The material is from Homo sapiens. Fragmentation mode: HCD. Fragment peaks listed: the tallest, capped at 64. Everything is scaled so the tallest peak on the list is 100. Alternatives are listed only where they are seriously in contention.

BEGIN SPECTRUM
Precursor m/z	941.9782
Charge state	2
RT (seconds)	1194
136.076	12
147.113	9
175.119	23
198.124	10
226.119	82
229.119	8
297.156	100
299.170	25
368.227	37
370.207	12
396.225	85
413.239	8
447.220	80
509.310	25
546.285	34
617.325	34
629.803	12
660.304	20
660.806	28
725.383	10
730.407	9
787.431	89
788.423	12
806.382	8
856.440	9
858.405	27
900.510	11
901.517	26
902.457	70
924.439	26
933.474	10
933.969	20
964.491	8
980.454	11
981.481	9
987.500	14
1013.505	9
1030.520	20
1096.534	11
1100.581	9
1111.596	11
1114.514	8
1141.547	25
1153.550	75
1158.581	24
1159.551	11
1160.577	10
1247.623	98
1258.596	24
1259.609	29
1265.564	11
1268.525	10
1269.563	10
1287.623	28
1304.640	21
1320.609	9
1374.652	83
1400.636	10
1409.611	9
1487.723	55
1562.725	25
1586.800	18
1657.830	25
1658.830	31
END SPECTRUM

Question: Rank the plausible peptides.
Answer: PQAVLSEQQN[Deamidated]GLAVGGGEK, 99%

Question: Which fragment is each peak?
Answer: {"b3": 297.16, "y9": 787.43, "b4": 396.23, "y14": 1374.65, "b2": 226.12, "y5": 447.22, "b11": 1153.55, "y10": 902.46, "y15": 1487.72, "a4": 368.23, "y6": 546.29, "y7": 617.33, "y17 13C": 1658.83, "y13": 1287.62, "b5": 509.31, "y17": 1657.83, "internal QAV": 299.17, "y12-NH3": 1141.55, "y12": 1158.58, "y11": 1030.52, "precursor-NH3(2+) 13C": 933.97, "y16": 1586.80, "b10": 1096.53, "a2": 198.12, "b7": 725.38, "precursor-NH3(2+)": 933.47, "y1": 147.11, "y8": 730.41}